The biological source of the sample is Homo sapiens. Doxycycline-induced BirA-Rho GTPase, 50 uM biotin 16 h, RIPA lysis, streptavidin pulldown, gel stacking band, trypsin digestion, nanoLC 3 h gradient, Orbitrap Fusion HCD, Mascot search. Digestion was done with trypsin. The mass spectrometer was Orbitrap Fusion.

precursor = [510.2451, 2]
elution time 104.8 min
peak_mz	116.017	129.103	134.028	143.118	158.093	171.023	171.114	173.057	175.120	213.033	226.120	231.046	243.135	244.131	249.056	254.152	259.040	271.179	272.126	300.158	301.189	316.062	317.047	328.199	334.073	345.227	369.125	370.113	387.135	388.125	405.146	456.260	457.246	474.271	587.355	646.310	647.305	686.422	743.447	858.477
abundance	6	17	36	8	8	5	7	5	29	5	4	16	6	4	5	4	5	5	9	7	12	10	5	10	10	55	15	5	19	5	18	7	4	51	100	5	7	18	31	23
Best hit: C[Carboxymethyl]N[Deamidated]GVLEGIR
Confidence in the match: 0.99
Monoisotopic mass: 1018.4753 Da
Precursor error: +0.3 ppm
Explained intensity: 75%
Backbone bonds with an ion: 7 of 8
Observed mass: 1018.476 Da
Order not fixed by the main ion series: G7-I8
Marked peaks: 587.355 y5; 345.227 y3; 474.271 y4; 134.028 a1; 743.447 y7; 175.120 y1; 858.477 y8; 686.422 y6; 334.073 b3; 316.062 b3-18; 328.199 y3-17; 272.126 internal N[Deamidated]GV; 158.093 y1-17; 143.118 internal GI-28; 171.114 internal GI; 300.158 internal LEG; 456.260 y4-18; 243.135 internal LE; 259.040 b2-18; 249.056 a2; 317.047 b3-17; 271.179 y2-17; 173.057 internal N[Deamidated]G; 457.246 y4-17